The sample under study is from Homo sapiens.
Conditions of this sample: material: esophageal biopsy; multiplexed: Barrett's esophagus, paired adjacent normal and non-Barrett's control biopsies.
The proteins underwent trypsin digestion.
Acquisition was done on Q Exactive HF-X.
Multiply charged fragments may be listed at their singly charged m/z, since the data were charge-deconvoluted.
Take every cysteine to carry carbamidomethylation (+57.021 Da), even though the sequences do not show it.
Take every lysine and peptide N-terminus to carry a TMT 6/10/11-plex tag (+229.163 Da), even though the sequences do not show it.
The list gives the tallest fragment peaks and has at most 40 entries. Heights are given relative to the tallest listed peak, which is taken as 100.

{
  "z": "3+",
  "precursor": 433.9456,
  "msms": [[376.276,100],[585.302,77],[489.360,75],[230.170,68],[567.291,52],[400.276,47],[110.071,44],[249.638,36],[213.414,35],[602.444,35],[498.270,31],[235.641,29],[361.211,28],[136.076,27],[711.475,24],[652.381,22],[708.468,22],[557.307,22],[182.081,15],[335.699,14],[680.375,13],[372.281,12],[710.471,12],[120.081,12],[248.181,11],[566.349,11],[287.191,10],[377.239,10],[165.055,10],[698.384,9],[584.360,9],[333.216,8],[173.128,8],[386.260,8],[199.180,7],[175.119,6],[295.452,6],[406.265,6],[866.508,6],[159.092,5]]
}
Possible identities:
1. MHSLLIK	0.99
Chemical formula: C54[13C]8H108N12[15N]2O13S | Calculated monoisotopic mass: 1298.8150 Da | Error: -0.0 ppm | Matched intensity: 61% | Bond coverage: 6 of 6 | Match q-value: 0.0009 | Protein's organism: Homo sapiens | Precursor neutral mass: 1298.815 Da | Order not fixed by the main ion series: none
Fragment assignments:
110.071  H immonium
230.170  tag ion
249.638  b2^2
333.216  a1
361.211  b1
376.276  y1
489.360  y2
498.270  b2
557.307  a3
567.291  b3-H2O
585.302  b3
602.444  y3
680.375  b4-H2O
698.384  b4